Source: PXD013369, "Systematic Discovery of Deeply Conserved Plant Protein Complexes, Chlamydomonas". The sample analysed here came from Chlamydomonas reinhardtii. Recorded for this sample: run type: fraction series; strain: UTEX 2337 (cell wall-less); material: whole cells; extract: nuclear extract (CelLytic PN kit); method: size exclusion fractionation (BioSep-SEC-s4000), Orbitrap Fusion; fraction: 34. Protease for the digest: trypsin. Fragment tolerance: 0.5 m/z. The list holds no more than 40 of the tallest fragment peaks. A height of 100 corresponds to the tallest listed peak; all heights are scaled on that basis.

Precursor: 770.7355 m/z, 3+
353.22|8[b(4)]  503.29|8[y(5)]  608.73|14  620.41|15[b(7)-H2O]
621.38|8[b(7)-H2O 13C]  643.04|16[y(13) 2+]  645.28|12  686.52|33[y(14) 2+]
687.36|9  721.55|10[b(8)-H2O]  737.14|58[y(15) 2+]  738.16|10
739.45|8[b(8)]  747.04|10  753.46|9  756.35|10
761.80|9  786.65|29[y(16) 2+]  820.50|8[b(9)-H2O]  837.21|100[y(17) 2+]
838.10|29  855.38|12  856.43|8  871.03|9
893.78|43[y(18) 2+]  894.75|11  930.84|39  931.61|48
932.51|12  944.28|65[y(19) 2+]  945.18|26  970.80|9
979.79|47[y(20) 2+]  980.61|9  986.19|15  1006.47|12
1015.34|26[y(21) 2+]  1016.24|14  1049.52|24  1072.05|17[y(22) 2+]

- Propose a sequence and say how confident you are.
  {"APLAATITVTSPASSRPADADAAR": 0.99}

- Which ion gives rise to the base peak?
  The ion y(17) 2+ gives the peak at m/z 837.21; it corresponds to the last 17 residues (TVTSPASSRPADADAAR), charge 2+.

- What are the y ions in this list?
  y5, y13, y14, y15, y16, y17, y18, y19, y20, y21 and y22.